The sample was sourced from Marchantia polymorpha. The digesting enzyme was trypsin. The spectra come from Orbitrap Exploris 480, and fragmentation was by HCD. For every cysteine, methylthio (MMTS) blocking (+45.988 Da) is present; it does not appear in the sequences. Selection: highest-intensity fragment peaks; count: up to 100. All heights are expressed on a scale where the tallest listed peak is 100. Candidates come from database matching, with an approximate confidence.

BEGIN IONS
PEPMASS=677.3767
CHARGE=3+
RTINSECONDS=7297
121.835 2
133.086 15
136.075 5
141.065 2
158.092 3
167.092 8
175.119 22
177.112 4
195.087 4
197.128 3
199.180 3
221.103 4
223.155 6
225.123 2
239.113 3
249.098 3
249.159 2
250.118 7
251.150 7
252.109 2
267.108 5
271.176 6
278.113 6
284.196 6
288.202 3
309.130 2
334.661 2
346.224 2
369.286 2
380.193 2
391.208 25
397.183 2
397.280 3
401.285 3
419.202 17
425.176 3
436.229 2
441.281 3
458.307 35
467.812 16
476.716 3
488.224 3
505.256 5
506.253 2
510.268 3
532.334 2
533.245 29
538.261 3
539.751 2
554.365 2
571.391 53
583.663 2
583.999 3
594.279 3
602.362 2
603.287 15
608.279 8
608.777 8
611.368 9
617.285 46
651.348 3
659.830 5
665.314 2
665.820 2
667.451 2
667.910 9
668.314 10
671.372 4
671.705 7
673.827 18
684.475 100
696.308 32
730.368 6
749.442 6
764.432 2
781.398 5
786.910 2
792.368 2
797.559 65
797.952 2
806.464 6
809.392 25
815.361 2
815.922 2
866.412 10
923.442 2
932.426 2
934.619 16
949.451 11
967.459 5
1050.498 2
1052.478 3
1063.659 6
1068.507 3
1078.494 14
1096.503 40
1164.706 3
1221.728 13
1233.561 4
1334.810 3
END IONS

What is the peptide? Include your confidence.
(pyro)-QLGHNYIGTEHLLLGLLR, probability 99%

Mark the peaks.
{"136.075": "Y immonium", "158.092": "y1-NH3", "167.092": "int(GH-CO)", "175.119": "y1", "195.087": "int(GH)", "197.128": "a2", "223.155": "int(HL-CO)", "225.123": "b2", "239.113": "int(EH-CO)", "249.098": "int(EH-H2O)", "250.118": "int(NY-CO)", "251.150": "int(HL)", "252.109": "int(HN)", "267.108": "int(EH)", "271.176": "y2-NH3", "278.113": "int(NY)", "284.196": "int(LLG)", "288.202": "y2", "309.130": "int(GHN)", "380.193": "int(EHL)", "391.208": "a4", "397.280": "int(LLLG)", "401.285": "y3", "419.202": "b4", "425.176": "int(GTEH)", "441.281": "y4-NH3", "458.307": "y4", "467.812": "y8^2", "532.334": "y9^2", "533.245": "b5", "539.751": "b10-H2O^2", "554.365": "y5-NH3", "571.391": "y5", "583.663": "y15^3", "583.999": "y15^3 13C", "602.362": "y11-H2O^2", "608.279": "b11-H2O^2", "608.777": "b11-NH3^2", "611.368": "y11^2", "617.285": "b11^2", "665.314": "b12-NH3^2", "665.820": "b12-NH3^2 13C", "667.451": "y6-NH3", "667.910": "y12^2", "668.314": "a6", "671.372": "precursor-H2O^3", "671.705": "precursor-NH3^3", "673.827": "b12^2", "684.475": "y6", "696.308": "b6", "730.368": "b13^2", "749.442": "y13^2", "781.398": "a7", "786.910": "b14^2", "792.368": "b7-NH3", "797.559": "y7", "797.952": "y14-NH3^2", "806.464": "y14^2", "809.392": "b7", "866.412": "b8", "934.619": "y8", "949.451": "b9-H2O", "967.459": "b9", "1063.659": "y9", "1068.507": "a10", "1078.494": "b10-H2O", "1096.503": "b10", "1164.706": "y10", "1221.728": "y11", "1233.561": "b11", "1334.810": "y12"}